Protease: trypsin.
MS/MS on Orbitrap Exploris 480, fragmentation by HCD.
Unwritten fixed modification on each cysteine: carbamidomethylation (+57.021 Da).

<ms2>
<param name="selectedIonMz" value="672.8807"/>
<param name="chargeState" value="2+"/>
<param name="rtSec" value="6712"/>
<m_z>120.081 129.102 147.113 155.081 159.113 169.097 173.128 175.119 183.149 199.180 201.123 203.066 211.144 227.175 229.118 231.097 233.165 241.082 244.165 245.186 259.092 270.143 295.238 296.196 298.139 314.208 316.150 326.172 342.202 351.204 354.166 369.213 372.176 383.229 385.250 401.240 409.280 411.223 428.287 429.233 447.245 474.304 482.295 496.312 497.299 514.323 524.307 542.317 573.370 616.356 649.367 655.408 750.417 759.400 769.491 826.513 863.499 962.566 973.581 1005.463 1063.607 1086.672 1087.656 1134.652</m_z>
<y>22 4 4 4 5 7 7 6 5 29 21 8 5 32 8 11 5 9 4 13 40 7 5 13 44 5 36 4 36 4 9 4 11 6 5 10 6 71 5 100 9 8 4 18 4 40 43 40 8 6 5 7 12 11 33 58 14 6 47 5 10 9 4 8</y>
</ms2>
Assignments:
* 120.08 = F immonium
* 175.12 = y1
* 231.10 = a2
* 241.08 = b2-H2O
* 259.09 = b2
* 296.20 = int. PVV
* 354.17 = b3-H2O
* 372.18 = b3
* 385.25 = y7^2+
* 474.30 = y4
* 573.37 = y5
* 655.41 = y6-NH3
* 769.49 = y7
* 826.51 = y8
* 973.58 = y9
* 1086.67 = y10
Proposed sequence: EEIFGPVVSVIR [0.99]
Mods: none
Monoisotopic mass: 1343.7449 Da
Error: +1.4 ppm
Explained intensity: 28%
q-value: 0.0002
Residues whose order the peaks leave open: P6-V7, S9-I11
Probably co-isolated: IPATVITGFLGAGK [z=2] - y1 147.11, b2 211.14, b4 383.23, b5 482.30, y7 649.37, y8 750.42, y9 863.50, y10 962.57, y11 1063.61, y12 1134.65